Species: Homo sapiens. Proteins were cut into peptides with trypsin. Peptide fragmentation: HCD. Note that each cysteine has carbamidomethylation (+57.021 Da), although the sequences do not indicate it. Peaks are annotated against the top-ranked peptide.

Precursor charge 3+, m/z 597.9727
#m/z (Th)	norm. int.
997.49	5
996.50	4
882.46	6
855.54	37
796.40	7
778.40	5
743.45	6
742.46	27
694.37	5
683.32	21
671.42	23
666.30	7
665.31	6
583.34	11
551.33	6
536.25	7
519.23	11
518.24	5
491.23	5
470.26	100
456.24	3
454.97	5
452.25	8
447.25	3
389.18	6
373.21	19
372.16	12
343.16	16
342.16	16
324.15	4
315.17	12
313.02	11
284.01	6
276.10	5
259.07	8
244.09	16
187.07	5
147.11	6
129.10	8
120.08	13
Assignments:
m/z 147.11: y1 +K
m/z 373.21: y3 +PE
m/z 470.26: y4 +P
m/z 583.34: y5 +L
m/z 882.46: y8 +GNQ
m/z 996.50: y9 +N
m/z 276.10: b2 +QM[Oxidation]
m/z 389.18: b3 +I
m/z 536.25: b4 +F
m/z 683.32: b5 +F
m/z 796.40: b6 +L
m/z 129.10: y1-H2O
m/z 452.25: y4-H2O
m/z 694.37: y6-NH3
m/z 259.07: b2-NH3
m/z 372.16: b3-NH3
m/z 518.24: b4-H2O
m/z 519.23: b4-NH3
m/z 665.31: b5-H2O
m/z 778.40: b6-H2O
m/z 324.15: internal PPE
m/z 120.08: imm F
Possible sequences:
* QM[Oxidation]IFFLNGNQLPPEK (near certain, 99%)
PTMs: oxidation on M2
Elemental formula: C82H126N20O23S
Mass error: -3.5 ppm
Cleavages seen: 10 of 14
Protein's organism: Homo sapiens
Precursor neutral mass: 1790.896 Da